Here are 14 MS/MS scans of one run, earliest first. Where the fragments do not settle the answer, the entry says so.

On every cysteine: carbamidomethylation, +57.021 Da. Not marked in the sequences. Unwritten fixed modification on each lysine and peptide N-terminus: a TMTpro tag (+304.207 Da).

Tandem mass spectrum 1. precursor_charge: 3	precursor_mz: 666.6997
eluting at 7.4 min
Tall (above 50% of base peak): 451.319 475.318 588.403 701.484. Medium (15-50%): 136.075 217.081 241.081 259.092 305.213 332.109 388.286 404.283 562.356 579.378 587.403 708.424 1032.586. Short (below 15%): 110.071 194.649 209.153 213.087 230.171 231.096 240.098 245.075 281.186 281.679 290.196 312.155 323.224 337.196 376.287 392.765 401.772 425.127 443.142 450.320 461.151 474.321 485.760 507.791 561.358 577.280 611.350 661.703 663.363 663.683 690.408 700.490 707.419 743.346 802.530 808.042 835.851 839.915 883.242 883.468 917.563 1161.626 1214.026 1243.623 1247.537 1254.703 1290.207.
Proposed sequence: VAILTDDEEEQK
ID confidence: 0.99
Molecular formula: C74[13C]14H146N16[15N]4O31; Residues whose order the peaks leave open: none
Peak identities: 451.319 is y1 | 579.378 is y2 | 290.196 is y2 2+ | 708.424 is y3 | 404.283 is b1 | 475.318 is b2 | 588.403 is b3 | 701.484 is b4 | 802.530 is b5 | 917.563 is b6 | 1032.586 is b7 | 1161.626 is b8 | 562.356 is y2-NH3 | 281.679 is y2-NH3 2+ | 690.408 is y3-H2O | 376.287 is a1 | 217.081 is TD internal | 231.096 is EE-CO internal | 241.081 is EE-H2O internal | 245.075 is DE internal | 259.092 is EE internal | 332.109 is TDD internal | 461.151 is TDDE internal | 305.213 is tag ion

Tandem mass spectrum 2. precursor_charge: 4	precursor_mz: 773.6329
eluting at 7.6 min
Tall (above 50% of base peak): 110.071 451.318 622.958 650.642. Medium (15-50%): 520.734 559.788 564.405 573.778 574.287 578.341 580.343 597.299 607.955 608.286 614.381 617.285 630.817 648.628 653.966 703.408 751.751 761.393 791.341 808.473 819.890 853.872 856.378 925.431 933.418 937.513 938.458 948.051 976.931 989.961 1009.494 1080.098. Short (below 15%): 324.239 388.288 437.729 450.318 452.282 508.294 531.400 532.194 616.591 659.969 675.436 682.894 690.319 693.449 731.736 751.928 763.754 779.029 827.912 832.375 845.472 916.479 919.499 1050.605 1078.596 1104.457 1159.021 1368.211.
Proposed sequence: FQQDDAHIFCAM[Oxidation]EQIEDEIK
ID confidence: 0.90
Molecular formula: C122[13C]14H209N29[15N]4O44S2; Residues whose order the peaks leave open: Q3-D5, I8-Q14
Peak identities: 451.318 is y1 | 564.405 is y2 | 693.449 is y3 | 808.473 is y4 | 937.513 is y5 | 1050.605 is y6 | 452.282 is b1 | 580.343 is b2 | 938.458 is b5 | 1009.494 is b6 | 573.778 is b7 2+ | 675.436 is y3-H2O | 919.499 is y5-H2O | 110.071 is immonium H

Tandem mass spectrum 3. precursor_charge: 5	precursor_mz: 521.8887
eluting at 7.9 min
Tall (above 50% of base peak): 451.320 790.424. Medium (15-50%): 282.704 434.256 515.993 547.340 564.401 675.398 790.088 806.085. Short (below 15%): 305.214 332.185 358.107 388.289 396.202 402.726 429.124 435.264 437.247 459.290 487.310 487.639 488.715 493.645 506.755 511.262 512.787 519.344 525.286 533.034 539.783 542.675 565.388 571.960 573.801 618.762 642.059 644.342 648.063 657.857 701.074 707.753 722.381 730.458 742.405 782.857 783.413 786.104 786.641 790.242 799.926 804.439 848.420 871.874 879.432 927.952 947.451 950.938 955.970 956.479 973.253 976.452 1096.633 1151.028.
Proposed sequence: ELQEMDKDDESLIK
ID confidence: 0.90
Molecular formula: C94[13C]21H192N20[15N]6O38S; Residues whose order the peaks leave open: M5-L12
Peak identities: 451.320 is y1 | 564.401 is y2 | 282.704 is y2 2+ | 644.342 is y11 3+ | 434.256 is b1 | 547.340 is b2 | 675.398 is b3 | 804.439 is b4 | 848.420 is b9-NH3 2+ | 955.970 is b11-H2O 2+ | 519.344 is a2 | 305.214 is tag ion | 956.479 is b11-H2O 2+ isotope

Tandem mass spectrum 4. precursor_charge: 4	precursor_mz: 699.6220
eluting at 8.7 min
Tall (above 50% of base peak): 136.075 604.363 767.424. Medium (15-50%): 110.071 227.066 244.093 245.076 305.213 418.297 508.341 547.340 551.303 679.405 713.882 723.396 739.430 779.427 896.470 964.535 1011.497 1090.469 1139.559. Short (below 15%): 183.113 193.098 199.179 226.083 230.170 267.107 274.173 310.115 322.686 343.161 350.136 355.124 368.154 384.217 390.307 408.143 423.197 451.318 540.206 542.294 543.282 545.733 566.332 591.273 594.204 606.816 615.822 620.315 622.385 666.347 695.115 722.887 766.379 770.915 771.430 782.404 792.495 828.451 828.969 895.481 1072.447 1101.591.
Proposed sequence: IEGYEDQVLITEHGDLGNGK
ID confidence: 0.99
Molecular formula: C110[13C]14H197N27[15N]4O41; Residues whose order the peaks leave open: G14-D15
Peak identities: 451.318 is y1 | 508.341 is y2 | 622.385 is y3 | 679.405 is y4 | 792.495 is y5 | 964.535 is y7 | 1101.591 is y8 | 551.303 is y8 2+ | 615.822 is y9 2+ | 666.347 is y10 2+ | 722.887 is y11 2+ | 779.427 is y12 2+ | 828.969 is y13 2+ | 418.297 is b1 | 547.340 is b2 | 604.363 is b3 | 767.424 is b4 | 896.470 is b5 | 1011.497 is b6 | 1139.559 is b7 | 542.294 is y8-H2O 2+ | 606.816 is y9-H2O 2+ | 713.882 is y11-H2O 2+ | 770.915 is y12-NH3 2+ | 390.307 is a1 | 739.430 is a4 | 695.115 is precursor-H2O 4+ | 227.066 is ED-H2O internal | 244.093 is DQ internal | 245.076 is ED internal | 267.107 is EH internal | 310.115 is HGD internal | 343.161 is DQV internal | 350.136 is EGY internal | 368.154 is TEH internal | 408.143 is YED internal | 423.197 is HGDL internal | 110.071 is immonium H | 136.075 is immonium Y | 305.213 is tag ion

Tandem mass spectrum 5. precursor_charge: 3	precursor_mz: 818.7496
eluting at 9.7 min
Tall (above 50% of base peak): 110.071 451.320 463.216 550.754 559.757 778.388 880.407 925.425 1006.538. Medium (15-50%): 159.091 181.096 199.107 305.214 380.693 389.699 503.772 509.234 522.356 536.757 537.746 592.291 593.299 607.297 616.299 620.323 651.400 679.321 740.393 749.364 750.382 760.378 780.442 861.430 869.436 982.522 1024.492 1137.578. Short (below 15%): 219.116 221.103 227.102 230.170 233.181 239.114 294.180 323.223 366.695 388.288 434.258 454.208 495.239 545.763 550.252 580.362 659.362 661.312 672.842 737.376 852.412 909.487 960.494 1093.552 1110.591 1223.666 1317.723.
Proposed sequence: EADEMHTLLQLECEK
ID confidence: 0.99
Molecular formula: C92[13C]14H174N22[15N]4O35S2; Residues whose order the peaks leave open: A2-D3
Peak identities: 451.320 is y1 | 580.362 is y2 | 740.393 is y3 | 869.436 is y4 | 982.522 is y5 | 1110.591 is y6 | 1223.666 is y7 | 434.258 is b1 | 620.323 is b3 | 749.364 is b4 | 880.407 is b5 | 509.234 is b6 2+ | 559.757 is b7 2+ | 616.299 is b8 2+ | 672.842 is b9 2+ | 852.412 is y4-NH3 | 1093.552 is y6-NH3 | 550.754 is b7-H2O 2+ | 607.297 is b8-H2O 2+ | 221.103 is HT-H2O internal | 239.114 is HT internal | 110.071 is immonium H | 305.214 is tag ion

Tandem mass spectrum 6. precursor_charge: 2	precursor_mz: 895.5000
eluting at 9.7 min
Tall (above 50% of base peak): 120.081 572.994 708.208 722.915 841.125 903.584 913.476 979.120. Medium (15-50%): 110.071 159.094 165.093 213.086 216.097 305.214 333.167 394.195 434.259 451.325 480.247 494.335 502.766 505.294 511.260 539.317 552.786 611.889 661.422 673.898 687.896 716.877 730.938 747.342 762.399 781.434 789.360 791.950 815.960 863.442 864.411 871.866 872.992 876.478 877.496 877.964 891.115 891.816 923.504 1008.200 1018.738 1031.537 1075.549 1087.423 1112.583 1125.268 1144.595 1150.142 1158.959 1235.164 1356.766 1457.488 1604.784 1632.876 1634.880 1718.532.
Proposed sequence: EAQELEAQLSLVR
ID confidence: 0.90
Molecular formula: C71[13C]7H133N19[15N]2O26; Residues whose order the peaks leave open: Q3-E4, L5-A7, Q8-R13
Peak identities: 1356.766 is y12 | 434.259 is b1 | 505.294 is b2 | 762.399 is b4 | 1075.549 is b7 | 305.214 is tag ion

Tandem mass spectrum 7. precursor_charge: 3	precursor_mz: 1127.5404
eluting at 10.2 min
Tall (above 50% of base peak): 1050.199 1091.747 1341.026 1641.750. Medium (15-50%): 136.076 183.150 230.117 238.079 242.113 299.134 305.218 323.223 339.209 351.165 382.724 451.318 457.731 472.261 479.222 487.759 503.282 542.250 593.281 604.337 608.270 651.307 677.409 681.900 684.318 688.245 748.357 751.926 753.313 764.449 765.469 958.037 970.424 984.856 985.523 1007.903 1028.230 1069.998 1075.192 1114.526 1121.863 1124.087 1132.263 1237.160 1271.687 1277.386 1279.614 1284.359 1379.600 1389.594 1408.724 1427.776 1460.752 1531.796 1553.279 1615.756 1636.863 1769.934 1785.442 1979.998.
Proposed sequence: VSPSSTEADGELYVFNTPSGTSSVETQMR
ID confidence: 0.60
Peak identities: 1279.614 is y12 | 1641.750 is y15 | 1121.863 is precursor-NH3 3+ | 136.076 is immonium Y

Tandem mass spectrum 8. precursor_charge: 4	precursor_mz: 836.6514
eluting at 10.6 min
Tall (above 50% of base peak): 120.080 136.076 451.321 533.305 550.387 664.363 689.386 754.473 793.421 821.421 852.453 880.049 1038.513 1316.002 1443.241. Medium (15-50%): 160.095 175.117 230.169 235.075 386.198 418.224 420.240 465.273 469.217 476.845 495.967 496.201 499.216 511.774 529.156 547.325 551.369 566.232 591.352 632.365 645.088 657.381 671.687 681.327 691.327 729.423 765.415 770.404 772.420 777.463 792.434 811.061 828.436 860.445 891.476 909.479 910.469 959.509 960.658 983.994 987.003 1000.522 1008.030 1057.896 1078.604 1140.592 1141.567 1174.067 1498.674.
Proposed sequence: GGNVGYGEPSDQADVVMSM[Oxidation]TTDDFVK
ID confidence: 0.50
Other possibilities: GGNVGYGEPSDQADVVM[Oxidation]SMTTDDFVK (confidence 0.40)
Positional isomers that this scan does not fully resolve.
Peak identities for the first candidate: 451.321 is y1 | 550.387 is y2 | 533.305 is b3 | 632.365 is b4 | 689.386 is b5 | 852.453 is b6 | 909.479 is b7 | 1038.513 is b8 | 910.469 is y5-NH3 | 891.476 is b7-H2O | 499.216 is PSDQA internal | 120.080 is immonium F | 136.076 is immonium Y

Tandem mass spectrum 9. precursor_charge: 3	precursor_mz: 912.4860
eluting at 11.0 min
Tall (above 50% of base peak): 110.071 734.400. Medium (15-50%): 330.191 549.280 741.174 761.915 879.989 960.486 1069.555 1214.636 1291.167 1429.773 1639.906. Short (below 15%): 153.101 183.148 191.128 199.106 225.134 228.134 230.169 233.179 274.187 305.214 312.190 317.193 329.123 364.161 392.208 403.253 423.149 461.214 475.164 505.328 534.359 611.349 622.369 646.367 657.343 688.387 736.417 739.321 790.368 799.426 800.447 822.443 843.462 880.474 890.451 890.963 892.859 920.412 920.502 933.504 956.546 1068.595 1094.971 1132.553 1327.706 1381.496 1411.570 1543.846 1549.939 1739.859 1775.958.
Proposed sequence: SINDPEHPLTLEELNVVEQVR
ID confidence: 0.90
Molecular formula: C113[13C]7H196N30[15N]2O40; Residues whose order the peaks leave open: S1-I2, N3-D4, P5-E6, P8-T10, N15-Q19, V20-R21
Peak identities: 274.187 is y2 | 843.462 is y7 | 956.546 is y8 | 1214.636 is y10 | 1327.706 is y11 | 1775.958 is y15 | 505.328 is b2 | 734.400 is b4 | 960.486 is b6 | 549.280 is b7 2+ | 890.451 is b13 2+ | 228.134 is IN internal | 312.190 is PLT internal | 364.161 is PEH internal | 461.214 is PEHP internal | 110.071 is immonium H | 305.214 is tag ion

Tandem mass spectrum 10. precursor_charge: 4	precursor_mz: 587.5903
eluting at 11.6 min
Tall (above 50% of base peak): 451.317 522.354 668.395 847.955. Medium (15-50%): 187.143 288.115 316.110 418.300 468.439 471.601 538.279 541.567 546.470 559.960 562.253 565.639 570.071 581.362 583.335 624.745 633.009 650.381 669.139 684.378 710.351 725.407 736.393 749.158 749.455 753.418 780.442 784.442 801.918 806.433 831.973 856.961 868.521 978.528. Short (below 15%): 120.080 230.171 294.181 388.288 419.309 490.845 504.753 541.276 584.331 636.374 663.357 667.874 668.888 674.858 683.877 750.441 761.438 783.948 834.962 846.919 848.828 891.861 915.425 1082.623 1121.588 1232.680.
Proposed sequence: LYSLGNGRWM[Oxidation]LTLAK
ID confidence: 0.95
Molecular formula: C95[13C]14H177N23[15N]4O27S; Residues whose order the peaks leave open: G5-R8, W9-L11
Peak identities: 451.317 is y1 | 522.354 is y2 | 783.948 is y11 2+ | 418.300 is b1 | 581.362 is b2 | 668.395 is b3 | 583.335 is b8 2+ | 806.433 is b11 2+ | 856.961 is b12 2+ | 831.973 is y12-NH3 2+ | 650.381 is b3-H2O | 667.874 is b9-NH3 2+ | 847.955 is b12-H2O 2+

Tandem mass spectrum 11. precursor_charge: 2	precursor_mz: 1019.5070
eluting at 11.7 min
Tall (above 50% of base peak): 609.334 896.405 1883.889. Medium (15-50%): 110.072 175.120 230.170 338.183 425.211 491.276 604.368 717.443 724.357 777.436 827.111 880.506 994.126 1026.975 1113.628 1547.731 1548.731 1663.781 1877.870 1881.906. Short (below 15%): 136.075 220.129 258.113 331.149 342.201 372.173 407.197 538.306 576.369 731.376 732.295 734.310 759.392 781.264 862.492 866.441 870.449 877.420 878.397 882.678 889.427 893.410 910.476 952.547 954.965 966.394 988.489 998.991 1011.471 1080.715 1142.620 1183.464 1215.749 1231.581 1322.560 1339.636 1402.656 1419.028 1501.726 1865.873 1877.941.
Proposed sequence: ADILYFDGDDAISYR
ID confidence: 0.99
Molecular formula: C86[13C]7H137N19[15N]2O30; Residues whose order the peaks leave open: A1-D2, F6-D7, G8-D9
Peak identities: 175.120 is y1 | 338.183 is y2 | 425.211 is y3 | 538.306 is y4 | 609.334 is y5 | 724.357 is y6 | 896.405 is y8 | 1547.731 is y13 | 491.276 is b2 | 604.368 is b3 | 717.443 is b4 | 880.506 is b5 | 407.197 is y3-H2O | 878.397 is y8-H2O | 862.492 is b5-H2O | 576.369 is a3 | 342.201 is DIL internal | 136.075 is immonium Y

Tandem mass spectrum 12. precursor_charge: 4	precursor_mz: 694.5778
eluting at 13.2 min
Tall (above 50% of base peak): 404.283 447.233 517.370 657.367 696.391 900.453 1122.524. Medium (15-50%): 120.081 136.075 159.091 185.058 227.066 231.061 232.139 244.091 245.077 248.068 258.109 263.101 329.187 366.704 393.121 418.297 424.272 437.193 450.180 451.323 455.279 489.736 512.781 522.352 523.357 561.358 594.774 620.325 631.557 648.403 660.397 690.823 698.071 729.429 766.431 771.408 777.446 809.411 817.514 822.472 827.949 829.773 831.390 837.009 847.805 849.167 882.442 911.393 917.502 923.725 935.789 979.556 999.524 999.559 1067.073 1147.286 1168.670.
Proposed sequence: VLMEDDDLYSCMVENPISQGR
ID confidence: 0.99
Molecular formula: C110[13C]7H188N28[15N]2O41S3; Residues whose order the peaks leave open: L8-M12, P16-I17, S18-Q19, G20-R21
Peak identities: 232.139 is y2 | 447.233 is y4 | 657.367 is y6 | 329.187 is y6 2+ | 771.408 is y7 | 900.453 is y8 | 999.524 is y9 | 404.283 is b1 | 517.370 is b2 | 648.403 is b3 | 777.446 is b4 | 1122.524 is b7 | 882.442 is y8-H2O | 136.075 is immonium Y

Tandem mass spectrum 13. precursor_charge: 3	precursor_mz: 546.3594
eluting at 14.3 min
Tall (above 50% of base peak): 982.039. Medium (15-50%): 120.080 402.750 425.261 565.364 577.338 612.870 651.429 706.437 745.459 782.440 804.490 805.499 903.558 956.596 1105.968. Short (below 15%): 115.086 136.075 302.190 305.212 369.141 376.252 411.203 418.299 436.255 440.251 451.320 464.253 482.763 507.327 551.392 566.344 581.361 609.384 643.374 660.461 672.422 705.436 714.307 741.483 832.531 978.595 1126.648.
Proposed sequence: MVGLVVAIVK
ID confidence: 0.90
Molecular formula: C64[13C]14H139N13[15N]4O17S; Residues whose order the peaks leave open: V2-L4, A7-V9
Peak identities: 451.320 is y1 | 436.255 is b1 | 705.436 is b4 | 804.490 is b5 | 903.558 is b6 | 956.596 is b7-H2O | 507.327 is a2 | 305.212 is tag ion | 805.499 is b5 isotope

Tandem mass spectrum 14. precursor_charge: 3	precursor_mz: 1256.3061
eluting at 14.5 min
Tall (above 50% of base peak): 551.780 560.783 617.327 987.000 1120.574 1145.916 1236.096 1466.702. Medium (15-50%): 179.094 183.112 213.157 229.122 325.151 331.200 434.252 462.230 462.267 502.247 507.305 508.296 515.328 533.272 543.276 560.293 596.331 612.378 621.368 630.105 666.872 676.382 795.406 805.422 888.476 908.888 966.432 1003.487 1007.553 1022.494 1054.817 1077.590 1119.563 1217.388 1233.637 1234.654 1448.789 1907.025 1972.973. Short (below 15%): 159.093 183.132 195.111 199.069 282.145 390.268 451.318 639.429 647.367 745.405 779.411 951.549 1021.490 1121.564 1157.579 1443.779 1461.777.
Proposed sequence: LEEEESVLVEAVYPPAQLPCSDGPSPGPGLAVR
ID confidence: 0.90
Molecular formula: C160[13C]7H265N39[15N]2O55S; Residues whose order the peaks leave open: L1-E3, E5-S6, V9-E10, A11-Y13, P14-L18, P19-D22, G23-G27, G29-R33
Peak identities: 515.328 is y5 | 612.378 is y6 | 1007.553 is y11 | 1466.702 is y15 | 1972.973 is y20 | 987.000 is y20 2+ | 676.382 is b3 | 805.422 is b4 | 1021.490 is b6 | 1120.574 is b7 | 1233.637 is b8 | 1461.777 is b10 | 1003.487 is b6-H2O | 1443.779 is b10-H2O | 282.145 is PSP internal

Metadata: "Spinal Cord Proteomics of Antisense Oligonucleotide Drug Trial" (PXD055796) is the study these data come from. In terms of species, the sample is from Homo sapiens. The sample: run type: fraction series; material: spinal cord tissue; extract: high-pH reversed-phase peptide fraction; fraction: 58. Protease: trypsin. Spectra were recorded on Orbitrap Astral using HCD fragmentation.